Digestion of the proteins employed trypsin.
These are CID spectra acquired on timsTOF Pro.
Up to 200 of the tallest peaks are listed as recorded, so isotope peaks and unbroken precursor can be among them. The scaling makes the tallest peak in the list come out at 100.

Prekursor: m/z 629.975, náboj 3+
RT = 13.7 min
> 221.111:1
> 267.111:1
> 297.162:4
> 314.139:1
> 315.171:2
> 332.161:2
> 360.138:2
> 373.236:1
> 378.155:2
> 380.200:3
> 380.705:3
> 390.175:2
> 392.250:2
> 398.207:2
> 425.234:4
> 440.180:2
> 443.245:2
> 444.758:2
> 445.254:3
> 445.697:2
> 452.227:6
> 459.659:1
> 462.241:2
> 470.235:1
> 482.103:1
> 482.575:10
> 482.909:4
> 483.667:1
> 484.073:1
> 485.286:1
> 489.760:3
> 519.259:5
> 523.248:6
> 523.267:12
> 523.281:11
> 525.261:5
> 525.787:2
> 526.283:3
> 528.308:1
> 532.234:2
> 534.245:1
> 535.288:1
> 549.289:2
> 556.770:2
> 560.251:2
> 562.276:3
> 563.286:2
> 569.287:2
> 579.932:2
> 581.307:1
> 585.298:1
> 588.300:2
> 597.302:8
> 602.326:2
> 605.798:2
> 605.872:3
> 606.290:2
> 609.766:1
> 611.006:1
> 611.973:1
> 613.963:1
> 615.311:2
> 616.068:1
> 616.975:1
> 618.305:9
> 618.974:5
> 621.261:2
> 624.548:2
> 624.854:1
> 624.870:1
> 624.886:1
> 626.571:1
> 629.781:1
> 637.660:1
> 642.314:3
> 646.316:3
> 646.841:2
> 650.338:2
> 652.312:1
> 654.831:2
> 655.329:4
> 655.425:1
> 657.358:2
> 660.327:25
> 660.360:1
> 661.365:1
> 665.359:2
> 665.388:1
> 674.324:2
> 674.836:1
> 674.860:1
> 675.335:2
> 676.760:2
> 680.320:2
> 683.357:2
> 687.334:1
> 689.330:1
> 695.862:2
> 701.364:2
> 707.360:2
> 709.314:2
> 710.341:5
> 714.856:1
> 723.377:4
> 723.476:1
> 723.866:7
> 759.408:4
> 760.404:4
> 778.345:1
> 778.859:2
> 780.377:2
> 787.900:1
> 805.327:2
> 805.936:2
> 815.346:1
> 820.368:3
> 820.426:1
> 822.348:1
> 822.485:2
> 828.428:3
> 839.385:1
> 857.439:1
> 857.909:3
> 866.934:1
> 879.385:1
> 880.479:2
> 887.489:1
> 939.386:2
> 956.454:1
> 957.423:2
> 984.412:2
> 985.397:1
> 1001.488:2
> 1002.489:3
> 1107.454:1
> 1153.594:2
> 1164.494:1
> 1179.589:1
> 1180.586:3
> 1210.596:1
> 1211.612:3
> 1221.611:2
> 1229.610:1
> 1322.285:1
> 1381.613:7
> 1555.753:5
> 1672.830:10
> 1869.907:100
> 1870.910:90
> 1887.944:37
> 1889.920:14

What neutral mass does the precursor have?
First m/z − 1.00728, then × 3: 1886.903 Da.

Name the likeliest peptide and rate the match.
QSVQHEEYKVHAYNR (prob. 99%)

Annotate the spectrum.
m/z 660.327: y5
m/z 523.267: y4
m/z 1672.830: y13
m/z 452.227: y3
m/z 1555.753: y12-H2O
m/z 710.341: b12-NH3 2+
m/z 525.261: y12 3+
m/z 759.408: y6
m/z 760.404: y6 iso1
m/z 297.162: b3-H2O
m/z 380.200: y6 2+
m/z 646.316: y10-NH3 2+
m/z 380.705: y6 2+ iso1
m/z 562.276: b5-H2O
m/z 820.368: b7-H2O
m/z 525.787: y8 2+
m/z 674.324: b11-H2O 2+
m/z 315.171: b3
m/z 984.412: b8-NH3
m/z 654.831: y10 2+
m/z 709.314: b6
m/z 778.859: y12-NH3 2+
m/z 605.798: b10-H2O 2+
m/z 606.290: b10-NH3 2+
m/z 581.307: y9-H2O 2+
m/z 1179.589: y9
m/z 714.856: y11-NH3 2+
m/z 674.836: b11-NH3 2+
m/z 1210.596: b10-H2O
m/z 887.489: y7